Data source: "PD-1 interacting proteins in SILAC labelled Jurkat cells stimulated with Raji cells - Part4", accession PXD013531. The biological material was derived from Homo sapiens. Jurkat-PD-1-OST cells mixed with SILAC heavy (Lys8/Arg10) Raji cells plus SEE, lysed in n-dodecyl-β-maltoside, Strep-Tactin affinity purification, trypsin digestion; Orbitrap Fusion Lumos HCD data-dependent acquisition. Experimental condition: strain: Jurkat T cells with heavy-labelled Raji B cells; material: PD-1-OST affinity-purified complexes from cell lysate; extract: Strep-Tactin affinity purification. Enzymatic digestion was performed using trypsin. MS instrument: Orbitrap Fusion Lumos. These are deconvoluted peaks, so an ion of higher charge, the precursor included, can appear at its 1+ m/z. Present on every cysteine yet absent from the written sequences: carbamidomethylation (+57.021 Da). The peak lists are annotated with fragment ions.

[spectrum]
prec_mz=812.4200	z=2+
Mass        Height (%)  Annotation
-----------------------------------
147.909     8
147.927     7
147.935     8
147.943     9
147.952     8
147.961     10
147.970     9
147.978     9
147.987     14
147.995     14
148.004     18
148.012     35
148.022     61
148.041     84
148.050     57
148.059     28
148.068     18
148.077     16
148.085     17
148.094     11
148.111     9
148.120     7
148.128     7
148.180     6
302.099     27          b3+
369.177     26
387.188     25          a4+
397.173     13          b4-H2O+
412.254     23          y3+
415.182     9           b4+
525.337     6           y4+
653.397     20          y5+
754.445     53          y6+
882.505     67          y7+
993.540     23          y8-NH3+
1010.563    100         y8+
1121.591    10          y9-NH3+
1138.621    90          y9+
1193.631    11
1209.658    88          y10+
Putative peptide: EDGLAQQQTQLNLR(+10)
Conf.: very high, 99%
Other candidates: n/a
Modified residues: a heavy SILAC label on R14
Molecular formula: C60[13C]6H112N18[15N]4O25
Monoisotopic mass: 1622.8252 Da
Mass error: +0.2 ppm
Matched intensity: 52%
Bonds covered: 9 of 13
From protein: Fatty acid synthase (FASN, P49327)
Taxon: Homo sapiens
Measured neutral mass: 1622.825 Da
Order not fixed by the main ion series: E1-G3, N12-R14